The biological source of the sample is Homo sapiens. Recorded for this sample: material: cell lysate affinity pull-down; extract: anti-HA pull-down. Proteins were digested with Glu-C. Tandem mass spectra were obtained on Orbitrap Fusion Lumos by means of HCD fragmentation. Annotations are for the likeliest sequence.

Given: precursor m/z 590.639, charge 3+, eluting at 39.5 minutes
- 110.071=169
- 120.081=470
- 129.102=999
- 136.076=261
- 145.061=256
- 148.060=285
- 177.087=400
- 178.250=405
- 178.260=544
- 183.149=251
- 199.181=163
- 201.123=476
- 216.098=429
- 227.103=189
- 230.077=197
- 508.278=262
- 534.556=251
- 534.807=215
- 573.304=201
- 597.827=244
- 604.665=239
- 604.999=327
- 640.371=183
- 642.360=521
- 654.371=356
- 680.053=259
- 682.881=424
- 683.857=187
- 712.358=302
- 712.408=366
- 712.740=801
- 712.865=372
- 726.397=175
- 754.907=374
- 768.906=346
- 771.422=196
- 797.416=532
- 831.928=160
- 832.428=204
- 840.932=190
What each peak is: y2 +SA = 177.09 | b3 +GGD = 230.08 | b13^2 = 683.86 | b14^2 +G = 712.36 | b15^2 +L = 768.91 | b16^2 +G = 797.42 | b17^2 +S = 840.93 | y3-H2O = 216.10 | b17-H2O^2 = 831.93 | b14^2 M+1 = 712.87 | b17-H2O^2 M+1 = 832.43
Peptide: GGDPEEKGVDRLLGLGSA
Confidence: 90%
Modifications: none | Formula: C74H124N22O28 | Monoisotopic mass: 1768.8955 Da | Matched intensity: 25% | Bonds covered: 6 of 17 | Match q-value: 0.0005 | From protein: Multiple myeloma tumor-associated protein 2 (MMTAG2, Q9BU76) | Position in protein: 107-124 | Species: Homo sapiens | Neutral mass: 1768.895 Da | Peptide ends: one end was not made by the enzyme | Stretches of unproven order: G1-D3, P4-L13